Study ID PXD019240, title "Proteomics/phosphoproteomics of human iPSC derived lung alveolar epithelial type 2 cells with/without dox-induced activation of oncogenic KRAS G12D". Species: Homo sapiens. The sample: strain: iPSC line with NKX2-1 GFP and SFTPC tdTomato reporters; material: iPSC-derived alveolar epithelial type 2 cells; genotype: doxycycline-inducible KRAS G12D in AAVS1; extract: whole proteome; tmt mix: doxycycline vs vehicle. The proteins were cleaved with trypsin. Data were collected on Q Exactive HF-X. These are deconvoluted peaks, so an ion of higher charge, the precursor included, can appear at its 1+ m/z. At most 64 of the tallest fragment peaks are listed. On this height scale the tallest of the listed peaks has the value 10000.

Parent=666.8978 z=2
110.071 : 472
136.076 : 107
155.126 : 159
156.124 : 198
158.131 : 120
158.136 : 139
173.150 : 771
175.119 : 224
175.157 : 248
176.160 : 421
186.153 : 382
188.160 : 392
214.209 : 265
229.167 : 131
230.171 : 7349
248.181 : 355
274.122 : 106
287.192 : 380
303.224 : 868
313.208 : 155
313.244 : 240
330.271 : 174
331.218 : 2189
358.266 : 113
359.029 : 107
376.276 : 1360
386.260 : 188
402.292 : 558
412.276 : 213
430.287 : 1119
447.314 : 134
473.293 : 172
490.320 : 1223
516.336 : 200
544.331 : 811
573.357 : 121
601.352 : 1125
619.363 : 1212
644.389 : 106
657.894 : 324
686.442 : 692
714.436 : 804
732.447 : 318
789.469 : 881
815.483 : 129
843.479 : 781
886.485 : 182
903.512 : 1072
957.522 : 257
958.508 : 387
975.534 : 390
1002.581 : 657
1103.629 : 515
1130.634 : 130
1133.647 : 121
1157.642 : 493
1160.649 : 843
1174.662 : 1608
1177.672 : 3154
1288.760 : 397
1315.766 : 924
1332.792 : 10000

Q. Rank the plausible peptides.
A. [TMT6plex]-TVNGIENK[TMT6plex] 99%

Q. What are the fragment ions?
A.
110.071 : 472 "?"
136.076 : 107 "?"
155.126 : 159 "?"
156.124 : 198 "?"
158.131 : 120 "?"
158.136 : 139 "?"
173.150 : 771 "?"
175.119 : 224 "?"
175.157 : 248 "?"
176.160 : 421 "?"
186.153 : 382 "?"
188.160 : 392 "?"
214.209 : 265 "?"
229.167 : 131 "?"
230.171 : 7349 "intact tag"
248.181 : 355 "?"
274.122 : 106 "?"
287.192 : 380 "?"
303.224 : 868 "a1"
313.208 : 155 "?"
313.244 : 240 "?"
330.271 : 174 "?"
331.218 : 2189 "b1"
358.266 : 113 "y1-H2O"
359.029 : 107 "?"
376.276 : 1360 "y1"
386.260 : 188 "?"
402.292 : 558 "a2"
412.276 : 213 "b2-H2O"
430.287 : 1119 "b2"
447.314 : 134 "?"
473.293 : 172 "y2-NH3"
490.320 : 1223 "y2"
516.336 : 200 "a3"
544.331 : 811 "b3"
573.357 : 121 "a4"
601.352 : 1125 "b4"
619.363 : 1212 "y3"
644.389 : 106 "?"
657.894 : 324 "parent-H2O++"
686.442 : 692 "a5"
714.436 : 804 "b5"
732.447 : 318 "y4"
789.469 : 881 "y5"
815.483 : 129 "a6"
843.479 : 781 "b6"
886.485 : 182 "y6-NH3"
903.512 : 1072 "y6"
957.522 : 257 "b7"
958.508 : 387 "?"
975.534 : 390 "?"
1002.581 : 657 "y7"
1103.629 : 515 "?"
1130.634 : 130 "?"
1133.647 : 121 "?"
1157.642 : 493 "?"
1160.649 : 843 "?"
1174.662 : 1608 "?"
1177.672 : 3154 "?"
1288.760 : 397 "?"
1315.766 : 924 "?"
1332.792 : 10000 "parent"

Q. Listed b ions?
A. b1, b2, b3, b4, b5, b6 and b7.

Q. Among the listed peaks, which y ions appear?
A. y1, y2, y3, y4, y5, y6 and y7.

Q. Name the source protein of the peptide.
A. Telomere-associated protein RIF1 (RIF1, Q5UIP0), residues 2383 to 2390.